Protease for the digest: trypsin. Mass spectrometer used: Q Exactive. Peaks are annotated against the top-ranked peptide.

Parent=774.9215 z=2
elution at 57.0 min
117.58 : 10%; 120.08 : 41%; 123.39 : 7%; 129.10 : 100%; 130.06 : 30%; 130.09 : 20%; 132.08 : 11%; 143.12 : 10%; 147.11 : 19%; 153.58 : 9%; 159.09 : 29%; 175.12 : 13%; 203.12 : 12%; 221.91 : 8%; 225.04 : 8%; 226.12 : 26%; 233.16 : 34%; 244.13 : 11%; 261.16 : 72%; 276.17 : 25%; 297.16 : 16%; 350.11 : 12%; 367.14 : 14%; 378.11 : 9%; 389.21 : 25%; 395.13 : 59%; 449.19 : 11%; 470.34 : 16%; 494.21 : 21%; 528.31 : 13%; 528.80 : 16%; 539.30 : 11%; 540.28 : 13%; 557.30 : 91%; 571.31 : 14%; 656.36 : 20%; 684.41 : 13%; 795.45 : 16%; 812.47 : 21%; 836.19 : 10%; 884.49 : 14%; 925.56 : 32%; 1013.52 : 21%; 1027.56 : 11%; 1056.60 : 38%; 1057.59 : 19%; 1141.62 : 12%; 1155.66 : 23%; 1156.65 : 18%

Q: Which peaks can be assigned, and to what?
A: 147.11 y1, 389.21 y4, 557.30 y6, 656.36 y7, 884.49 y9, 1013.52 y10, 1141.62 y11, 571.31 y11 2+, 261.16 b2, 129.10 y1-H2O, 130.09 y1-NH3, 244.13 y2-NH3, 540.28 y6-NH3, 233.16 a2, 226.12 int(PAG), 120.08 imm F

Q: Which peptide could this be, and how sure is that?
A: LFFKEDIVPAGANK
Probability: 0.99

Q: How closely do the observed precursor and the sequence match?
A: Expected m/z 774.9247; deviation -4.1 ppm.

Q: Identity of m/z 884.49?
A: The ion y9 gives the peak at m/z 884.49; it corresponds to the last 9 residues (DIVPAGANK), charge 1+.